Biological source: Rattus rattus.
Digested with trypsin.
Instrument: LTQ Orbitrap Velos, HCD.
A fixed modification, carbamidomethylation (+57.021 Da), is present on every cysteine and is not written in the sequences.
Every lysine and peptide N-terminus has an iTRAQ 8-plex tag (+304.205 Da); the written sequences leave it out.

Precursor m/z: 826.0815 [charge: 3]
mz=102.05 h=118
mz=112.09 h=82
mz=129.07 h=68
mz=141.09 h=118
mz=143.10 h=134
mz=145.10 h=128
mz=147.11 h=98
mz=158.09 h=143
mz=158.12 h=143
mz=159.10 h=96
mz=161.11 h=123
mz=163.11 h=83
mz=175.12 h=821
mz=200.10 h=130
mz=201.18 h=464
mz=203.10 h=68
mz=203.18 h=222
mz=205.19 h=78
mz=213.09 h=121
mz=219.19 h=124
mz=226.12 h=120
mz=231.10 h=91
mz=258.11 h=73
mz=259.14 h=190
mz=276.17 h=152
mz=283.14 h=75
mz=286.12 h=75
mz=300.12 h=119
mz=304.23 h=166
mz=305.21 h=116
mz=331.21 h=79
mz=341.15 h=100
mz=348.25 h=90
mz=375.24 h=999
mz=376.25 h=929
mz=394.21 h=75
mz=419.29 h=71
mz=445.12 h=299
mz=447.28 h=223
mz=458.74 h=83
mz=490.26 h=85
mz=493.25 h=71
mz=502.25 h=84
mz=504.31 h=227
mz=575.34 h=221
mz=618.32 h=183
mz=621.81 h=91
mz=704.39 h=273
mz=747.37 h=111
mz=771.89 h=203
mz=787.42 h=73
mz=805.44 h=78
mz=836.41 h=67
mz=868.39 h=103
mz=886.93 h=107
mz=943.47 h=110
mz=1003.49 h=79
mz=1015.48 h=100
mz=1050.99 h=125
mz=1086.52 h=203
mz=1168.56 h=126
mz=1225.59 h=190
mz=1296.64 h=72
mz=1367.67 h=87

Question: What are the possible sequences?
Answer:
  AAGAETESAAAGPQGREQDVTR: very high, 99%

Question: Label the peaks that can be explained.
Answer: {"y3": 375.24, "b1": 376.25, "y1": 175.12, "b5": 704.39, "b3": 504.31, "b2": 447.28, "b4": 575.34, "y15^2+": 771.89, "y11-NH3": 1225.59, "y2-NH3": 259.14, "y5": 618.32, "y2": 276.17, "y1-NH3": 158.09, "AGA internal": 200.10, "y10-NH3": 1168.56, "y21^2+": 1050.99, "ET-H2O internal": 213.09, "PQ internal": 226.12, "immonium E": 102.05, "cleaved tag": 305.21, "y6": 747.37, "y8-NH3": 943.47, "y17^2+": 886.93, "y20^2+": 1015.48, "y11^2+": 621.81, "ET internal": 231.10, "a1": 348.25, "y13-NH3": 1367.67, "y4": 490.26, "immonium R-NH3": 112.09, "b8-H2O": 1003.49, "b6": 805.44, "GPQ internal": 283.14, "EQ internal": 258.11, "b6-H2O": 787.42, "y12-NH3": 1296.64, "a2": 419.29, "AG internal": 129.07, "ET-CO internal": 203.10, "y16^2+": 836.41}

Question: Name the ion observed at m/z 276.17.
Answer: The peak at m/z 276.17 is y2: the last 2 residues (TR), charge 1+.

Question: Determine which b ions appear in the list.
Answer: b1, b2, b3, b4, b5 and b6.